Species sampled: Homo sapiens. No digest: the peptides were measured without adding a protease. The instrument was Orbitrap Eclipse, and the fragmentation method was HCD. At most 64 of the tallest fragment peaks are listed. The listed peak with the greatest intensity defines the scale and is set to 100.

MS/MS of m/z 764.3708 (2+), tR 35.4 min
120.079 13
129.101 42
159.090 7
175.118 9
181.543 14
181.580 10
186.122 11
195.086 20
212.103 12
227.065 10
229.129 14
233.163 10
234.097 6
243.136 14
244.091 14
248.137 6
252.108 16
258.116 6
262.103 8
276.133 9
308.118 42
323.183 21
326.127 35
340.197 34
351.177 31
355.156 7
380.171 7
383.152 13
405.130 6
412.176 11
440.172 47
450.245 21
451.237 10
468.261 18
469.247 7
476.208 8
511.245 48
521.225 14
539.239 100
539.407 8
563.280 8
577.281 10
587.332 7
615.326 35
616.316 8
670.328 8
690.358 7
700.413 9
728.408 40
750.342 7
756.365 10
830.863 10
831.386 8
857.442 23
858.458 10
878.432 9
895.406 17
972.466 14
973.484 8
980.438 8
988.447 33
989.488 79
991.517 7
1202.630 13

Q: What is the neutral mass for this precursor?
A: 1526.727 Da, i.e. (m/z − 1.00728) × 2.

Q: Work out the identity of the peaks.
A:
- y2 +EN, 262.103
- y9, 989.488
- y12 +GGV, 1202.630
- b3 +GMH, 326.127
- b4 +G, 383.152
- b5 +G, 440.172
- b6 +V, 539.239
- b9 +PGG, 750.342
- b10 +K, 878.432
- b12++ +QF, 577.281
- y2-H2O, 244.091
- y9-NH3, 972.466
- b3-H2O, 308.118
- b6-H2O, 521.225
- a4, 355.156
- a5, 412.176
- a6, 511.245
- internal-PGG, 212.103
- internal-HGG, 252.108
- internal-PGGK, 340.197
- internal-HGGV, 351.177
- internal-PGGKQF, 615.326
- Imm-F, 120.079

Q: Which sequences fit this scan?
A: GMHGGVPGGKQFIEN
P(correct): 99%

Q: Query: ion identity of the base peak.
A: The ion b6 gives the peak at m/z 539.239; it corresponds to the first 6 residues (GMHGGV), charge 1+.

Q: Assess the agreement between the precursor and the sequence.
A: The computed m/z is 764.3723; the error is therefore -1.9 ppm.